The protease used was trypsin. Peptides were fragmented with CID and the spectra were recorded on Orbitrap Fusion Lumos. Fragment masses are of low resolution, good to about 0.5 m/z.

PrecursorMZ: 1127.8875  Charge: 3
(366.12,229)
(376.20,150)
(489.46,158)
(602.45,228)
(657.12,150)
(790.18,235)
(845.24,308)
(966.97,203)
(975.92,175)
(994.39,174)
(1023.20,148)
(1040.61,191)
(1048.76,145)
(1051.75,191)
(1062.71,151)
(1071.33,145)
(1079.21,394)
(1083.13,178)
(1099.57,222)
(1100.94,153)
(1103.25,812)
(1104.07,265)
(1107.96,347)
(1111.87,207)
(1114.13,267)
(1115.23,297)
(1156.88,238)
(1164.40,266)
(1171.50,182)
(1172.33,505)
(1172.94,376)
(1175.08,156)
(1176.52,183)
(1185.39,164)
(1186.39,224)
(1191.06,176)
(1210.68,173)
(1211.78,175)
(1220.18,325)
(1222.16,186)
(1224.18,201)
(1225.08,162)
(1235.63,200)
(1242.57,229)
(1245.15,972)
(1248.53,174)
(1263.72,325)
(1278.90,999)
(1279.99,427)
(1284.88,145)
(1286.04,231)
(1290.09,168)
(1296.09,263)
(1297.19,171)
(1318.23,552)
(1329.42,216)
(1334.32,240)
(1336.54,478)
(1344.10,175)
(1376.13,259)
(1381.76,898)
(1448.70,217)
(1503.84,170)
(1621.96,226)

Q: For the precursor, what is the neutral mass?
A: In daltons, 3380.641, from (m/z − 1.00728) × 3.

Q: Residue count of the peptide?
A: The peptide is 27 residues long.

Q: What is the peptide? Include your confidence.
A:
* (tmt)-YNAVLGFGALTPTSPQSSHPDS(ph)PENEK(tmt), probability 0.90

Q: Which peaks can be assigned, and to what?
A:
y1	376.20
b5	790.18
y5	845.24
b7	994.39
y16(2+)	1023.20
b19(2+)	1079.21
b21-18(2+)	1176.52
b21(2+) or y20-18(2+)	1185.39
b22-98(2+)	1220.18
y8	1224.18
y8 13C	1225.08
b10	1235.63
b11	1336.54
b24(2+)	1381.76
y10	1448.70
b26(2+)	1503.84

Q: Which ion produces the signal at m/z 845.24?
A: At m/z 845.24: y5, corresponding to the last 5 residues (PENEK), charge 1+.

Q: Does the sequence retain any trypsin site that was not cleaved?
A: No.

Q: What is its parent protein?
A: PHD finger protein 21A (PHF21A, Q96BD5), residues 434 to 460.

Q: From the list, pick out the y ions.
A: y1, y5, y8, y10 and y16.